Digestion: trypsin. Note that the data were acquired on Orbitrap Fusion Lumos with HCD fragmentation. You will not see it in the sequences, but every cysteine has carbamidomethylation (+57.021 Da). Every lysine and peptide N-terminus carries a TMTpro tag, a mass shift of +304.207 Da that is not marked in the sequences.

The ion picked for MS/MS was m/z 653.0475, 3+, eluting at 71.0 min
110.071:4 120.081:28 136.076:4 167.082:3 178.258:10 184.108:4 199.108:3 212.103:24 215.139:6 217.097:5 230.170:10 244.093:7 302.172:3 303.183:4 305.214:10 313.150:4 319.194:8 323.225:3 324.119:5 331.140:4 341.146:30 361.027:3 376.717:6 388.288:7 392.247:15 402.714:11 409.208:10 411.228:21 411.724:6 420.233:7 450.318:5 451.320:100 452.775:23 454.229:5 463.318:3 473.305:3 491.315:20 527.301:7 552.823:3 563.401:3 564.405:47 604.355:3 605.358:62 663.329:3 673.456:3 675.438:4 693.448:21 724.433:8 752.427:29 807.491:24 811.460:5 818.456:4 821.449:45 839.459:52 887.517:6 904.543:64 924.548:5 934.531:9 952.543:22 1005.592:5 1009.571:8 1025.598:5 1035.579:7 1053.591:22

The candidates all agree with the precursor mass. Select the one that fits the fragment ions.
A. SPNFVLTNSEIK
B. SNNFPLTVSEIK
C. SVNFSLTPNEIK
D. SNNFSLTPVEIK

It is C, SVNFSLTPNEIK. Tally of matched b and y ions: 5 for A, 4 for B, 14 for C and 4 for D.

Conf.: very high
Labelled peaks: 120.081 imm F, 184.108 internal PN-CO, 199.108 internal TP, 212.103 internal PN, 215.139 internal LT, 244.093 internal NE, 302.172 internal SLT, 305.214 tag ion, 313.150 internal TPN, 341.146 internal PNE, 392.247 b1, 451.320 y1, 452.775 y5++, 454.229 internal PNEI, 463.318 a2, 473.305 b2-H2O, 491.315 b2, 564.405 y2, 605.358 b3, 675.438 y3-H2O, 693.448 y3, 724.433 a4, 752.427 b4, 807.491 y4, 811.460 a5, 821.449 b5-H2O, 839.459 b5, 887.517 y5-NH3, 904.543 y5, 924.548 a6, 934.531 b6-H2O, 952.543 b6, 1005.592 y6, 1025.598 a7, 1035.579 b7-H2O, 1053.591 b7